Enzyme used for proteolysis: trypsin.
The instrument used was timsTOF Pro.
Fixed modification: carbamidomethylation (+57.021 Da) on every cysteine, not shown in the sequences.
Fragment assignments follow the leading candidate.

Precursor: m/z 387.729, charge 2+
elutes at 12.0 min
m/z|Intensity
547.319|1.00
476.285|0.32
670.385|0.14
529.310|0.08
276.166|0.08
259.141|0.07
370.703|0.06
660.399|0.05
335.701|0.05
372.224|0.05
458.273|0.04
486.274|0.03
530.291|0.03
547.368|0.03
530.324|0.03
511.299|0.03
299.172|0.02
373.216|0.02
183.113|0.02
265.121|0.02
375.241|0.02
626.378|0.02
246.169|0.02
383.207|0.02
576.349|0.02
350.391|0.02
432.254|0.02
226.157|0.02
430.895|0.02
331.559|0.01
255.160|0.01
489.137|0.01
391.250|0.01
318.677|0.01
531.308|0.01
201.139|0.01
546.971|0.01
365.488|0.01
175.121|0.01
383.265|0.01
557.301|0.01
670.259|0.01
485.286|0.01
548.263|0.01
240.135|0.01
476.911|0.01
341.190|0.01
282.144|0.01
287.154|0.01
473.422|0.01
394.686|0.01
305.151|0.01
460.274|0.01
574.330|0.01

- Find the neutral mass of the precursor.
  773.443 Da [(m/z − 1.00728) × 2].

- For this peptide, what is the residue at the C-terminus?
  Arginine (R).

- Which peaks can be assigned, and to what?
  y1+ at 175.121; y2+ at 276.166; y4+ at 476.285; y5+ at 547.319; y6+ at 660.399; b3+ at 299.172; y2-NH3+ at 259.141; y3-NH3+ at 372.224; y4-H2O+ at 458.273; y5-H2O+ at 529.310; y5-NH3+ at 530.291; b3-NH3+ at 282.144

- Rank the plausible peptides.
  NLASITR (probable)

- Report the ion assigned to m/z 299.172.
  At m/z 299.172: b3+, corresponding to the first 3 residues (NLA), charge 1+.

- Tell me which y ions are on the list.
  y1, y2, y4, y5 and y6.

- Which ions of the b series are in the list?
  b3.

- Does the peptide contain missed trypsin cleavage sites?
  Missed cleavages: none.